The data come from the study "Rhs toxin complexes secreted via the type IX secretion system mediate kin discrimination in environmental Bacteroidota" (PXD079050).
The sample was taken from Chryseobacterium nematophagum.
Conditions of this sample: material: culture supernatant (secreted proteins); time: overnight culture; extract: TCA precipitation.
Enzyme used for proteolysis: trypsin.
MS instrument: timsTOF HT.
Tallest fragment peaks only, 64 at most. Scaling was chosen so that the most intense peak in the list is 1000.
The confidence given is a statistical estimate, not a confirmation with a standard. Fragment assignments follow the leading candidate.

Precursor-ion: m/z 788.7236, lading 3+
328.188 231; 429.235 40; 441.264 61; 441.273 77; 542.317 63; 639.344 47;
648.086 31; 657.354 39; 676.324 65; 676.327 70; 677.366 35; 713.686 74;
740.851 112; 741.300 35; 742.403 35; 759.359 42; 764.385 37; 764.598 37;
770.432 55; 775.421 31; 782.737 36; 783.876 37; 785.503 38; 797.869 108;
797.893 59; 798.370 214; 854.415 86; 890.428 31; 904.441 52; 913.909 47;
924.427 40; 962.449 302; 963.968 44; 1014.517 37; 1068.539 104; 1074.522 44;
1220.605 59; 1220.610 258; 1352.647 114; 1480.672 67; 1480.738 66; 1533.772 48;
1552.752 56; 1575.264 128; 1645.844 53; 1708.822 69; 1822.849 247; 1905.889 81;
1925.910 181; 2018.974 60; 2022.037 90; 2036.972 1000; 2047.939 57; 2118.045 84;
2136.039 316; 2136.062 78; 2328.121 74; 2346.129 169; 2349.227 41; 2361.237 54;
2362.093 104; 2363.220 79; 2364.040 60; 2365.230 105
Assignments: 759.359 y_7, 1220.605 y_11, 676.324 y_12++ +M, 1480.672 y_13 +E, 740.851 y_13++, 797.869 y_14++ +N, 854.415 y_15++ +L, 1822.849 y_16 +D, 962.449 y_17++ +T, 2036.972 y_18 +L, 2136.039 y_19 +V, 1068.539 y_19++, 328.188 b_3 +DLV, 441.273 b_4 +L, 542.317 b_5 +T, 657.354 b_6 +D, 770.432 b_7 +L, 1905.889 y_17-H2O, 2018.974 y_18-H2O, 2118.045 y_19-H2O, 639.344 b_6-H2O, 429.235 internal VLTD
Possible peptides:
- DLVLTDLNEMPNLHEAAESPR (99%)
Modified residues: none
Chemical formula: C100H162N28O36S
Calculated monoisotopic mass: 2363.1427 Da
Precursor mass error: +2.6 ppm
Share of listed intensity explained: 52%
Cleavages seen: 10 of 20
Observed mass: 2363.149 Da
Residues the ladder does not order: D1-L2, P11-H14, E15-R21